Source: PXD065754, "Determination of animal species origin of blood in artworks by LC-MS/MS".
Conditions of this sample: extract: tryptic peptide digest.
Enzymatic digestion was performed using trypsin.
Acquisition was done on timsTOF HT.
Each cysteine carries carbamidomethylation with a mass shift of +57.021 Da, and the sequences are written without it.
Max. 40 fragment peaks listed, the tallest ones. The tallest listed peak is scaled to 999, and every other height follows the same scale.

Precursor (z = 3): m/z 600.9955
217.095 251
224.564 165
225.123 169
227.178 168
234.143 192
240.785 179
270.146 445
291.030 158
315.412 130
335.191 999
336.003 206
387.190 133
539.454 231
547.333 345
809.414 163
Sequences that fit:
* ASLDKFFSAVSTVLTSK - 65%
* none of these - 35%
Ion assignments:
- y2, 234.143
- y3, 335.191
- b4, 387.190
- b7, 809.414